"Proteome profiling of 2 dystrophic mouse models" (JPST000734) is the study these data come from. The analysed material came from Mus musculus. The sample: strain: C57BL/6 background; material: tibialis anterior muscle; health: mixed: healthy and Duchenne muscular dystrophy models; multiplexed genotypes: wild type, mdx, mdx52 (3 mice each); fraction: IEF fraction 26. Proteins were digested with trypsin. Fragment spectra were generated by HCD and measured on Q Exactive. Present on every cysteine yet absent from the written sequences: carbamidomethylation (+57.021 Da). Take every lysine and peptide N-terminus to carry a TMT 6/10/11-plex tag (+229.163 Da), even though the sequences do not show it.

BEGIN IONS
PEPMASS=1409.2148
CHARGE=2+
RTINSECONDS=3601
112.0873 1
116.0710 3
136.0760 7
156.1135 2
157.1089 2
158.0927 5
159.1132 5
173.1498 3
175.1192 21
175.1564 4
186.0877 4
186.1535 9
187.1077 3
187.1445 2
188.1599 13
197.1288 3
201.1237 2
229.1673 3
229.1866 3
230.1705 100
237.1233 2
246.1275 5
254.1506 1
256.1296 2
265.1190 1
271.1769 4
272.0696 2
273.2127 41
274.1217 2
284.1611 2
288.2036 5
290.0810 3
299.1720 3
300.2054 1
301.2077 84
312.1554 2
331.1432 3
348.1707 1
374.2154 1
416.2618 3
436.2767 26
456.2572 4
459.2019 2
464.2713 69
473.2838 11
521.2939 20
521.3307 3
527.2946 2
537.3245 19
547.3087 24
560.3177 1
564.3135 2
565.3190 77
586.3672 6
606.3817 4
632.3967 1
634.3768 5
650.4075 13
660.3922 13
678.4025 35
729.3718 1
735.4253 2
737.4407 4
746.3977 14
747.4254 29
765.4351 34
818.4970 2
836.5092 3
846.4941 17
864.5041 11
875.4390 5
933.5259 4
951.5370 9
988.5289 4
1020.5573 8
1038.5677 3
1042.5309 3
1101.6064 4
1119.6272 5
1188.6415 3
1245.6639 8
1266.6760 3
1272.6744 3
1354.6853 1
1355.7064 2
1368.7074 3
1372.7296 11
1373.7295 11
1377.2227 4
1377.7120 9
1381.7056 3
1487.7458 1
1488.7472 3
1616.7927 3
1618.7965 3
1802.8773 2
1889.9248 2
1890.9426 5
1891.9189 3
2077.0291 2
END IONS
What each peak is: 112.09 imm. R-17; 136.08 imm. Y; 157.11 y1-18; 158.09 y1-17; 159.11 SV-28 internal; 175.12 y1; 186.09 GQ internal; 187.11 SV internal; 201.12 IS internal; 230.17 tag ion; 237.12 YT-28 internal; 246.13 CL-28 internal; 265.12 YT internal; 271.18 y2-17; 272.07 EC-18 internal; 273.21 a1; 274.12 CL internal; 288.20 y2; 290.08 EC internal; 299.17 LGQ internal; 301.21 b1; 331.14 CLG internal; 416.26 y3; 436.28 a2; 456.26 y4-17; 459.20 CLGQ internal; 464.27 b2; 473.28 y4; 537.32 a3; 547.31 b3-18; 565.32 b3; 586.37 y5; 650.41 a4; 660.39 b4-18; 678.40 b4; 729.37 y6-17; 737.44 a5; 746.40 y6; 747.43 b5-18; 765.44 b5; 836.51 a6; 846.49 b6-18; 864.50 b6; 875.44 y7; 933.53 b7-18; 951.54 b7; 988.53 y8; 1020.56 b8-18; 1038.57 b8; 1101.61 y9; 1119.63 b9-18; 1188.64 y10; 1266.68 b10; 1372.73 y12-64; 1373.73 y12-64 M+1; 1377.22 precursor-64^2+; 1381.71 b11; 1487.75 y13-64; 1616.79 y14-64; 1889.92 y17-64; 1890.94 y17-64 M+1
Leading candidate: AYTISVSSVEDTM[+15.9949]SLLECLGQIR (99%)
Explained intensity: 85%; Backbone bonds with an ion: 20 of 22; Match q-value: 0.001; Species: Mus musculus; Neutral mass: 2816.415 Da